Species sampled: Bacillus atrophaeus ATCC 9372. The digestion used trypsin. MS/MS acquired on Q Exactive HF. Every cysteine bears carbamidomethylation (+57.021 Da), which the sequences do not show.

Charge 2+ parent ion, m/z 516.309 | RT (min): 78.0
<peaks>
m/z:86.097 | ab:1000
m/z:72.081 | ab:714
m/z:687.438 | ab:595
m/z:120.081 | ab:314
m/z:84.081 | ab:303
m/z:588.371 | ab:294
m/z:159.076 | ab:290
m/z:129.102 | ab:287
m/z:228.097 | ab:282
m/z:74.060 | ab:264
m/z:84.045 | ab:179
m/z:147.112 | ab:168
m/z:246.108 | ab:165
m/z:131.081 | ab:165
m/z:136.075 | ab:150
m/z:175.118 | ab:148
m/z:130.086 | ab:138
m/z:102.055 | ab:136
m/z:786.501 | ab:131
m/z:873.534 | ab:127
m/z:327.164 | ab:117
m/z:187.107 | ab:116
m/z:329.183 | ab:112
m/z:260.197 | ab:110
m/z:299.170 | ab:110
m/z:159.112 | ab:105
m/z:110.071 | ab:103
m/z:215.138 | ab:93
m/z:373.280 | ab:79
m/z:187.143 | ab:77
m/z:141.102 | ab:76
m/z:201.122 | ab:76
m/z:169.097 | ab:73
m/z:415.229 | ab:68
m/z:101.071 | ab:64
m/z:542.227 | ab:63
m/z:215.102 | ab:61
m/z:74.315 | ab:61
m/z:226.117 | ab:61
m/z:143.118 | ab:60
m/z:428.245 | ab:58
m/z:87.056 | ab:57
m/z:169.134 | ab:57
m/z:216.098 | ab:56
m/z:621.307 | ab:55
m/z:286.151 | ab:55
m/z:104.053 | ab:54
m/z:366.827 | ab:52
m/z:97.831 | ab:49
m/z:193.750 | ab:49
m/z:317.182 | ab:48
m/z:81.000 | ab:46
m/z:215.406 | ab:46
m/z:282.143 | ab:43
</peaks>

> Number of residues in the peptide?
The peptide is 10 residues long.

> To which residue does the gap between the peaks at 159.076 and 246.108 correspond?
The step is 87.032; serine (S) has residue mass 87.032 and matches it.

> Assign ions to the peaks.
147.112 (y1); 260.197 (y2); 373.280 (y3); 588.371 (y5); 687.438 (y6); 786.501 (y7); 873.534 (y8); 159.076 (b2); 246.108 (b3); 129.102 (y1-H2O); 130.086 (y1-NH3); 228.097 (b3-H2O); 327.164 (b4-H2O); 74.060 (a1); 131.081 (a2); 159.112 (int(SV-CO)); 169.097 (int(SV-H2O)); 187.107 (int(SV)); 216.098 (int(SQ)); 329.183 (int(SQL)); 72.081 (imm(V)); 84.045 (imm(Q-NH3)); 84.081 (imm(K-NH3)); 86.097 (imm(L/I)); 101.071 (imm(Q))

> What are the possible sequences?
TGSVVSQLLK
Est. probability: 99%

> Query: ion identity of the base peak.
m/z 86.097 is assigned as imm(L/I), that is, the immonium ion of leucine or isoleucine.

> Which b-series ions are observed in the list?
b2 and b3.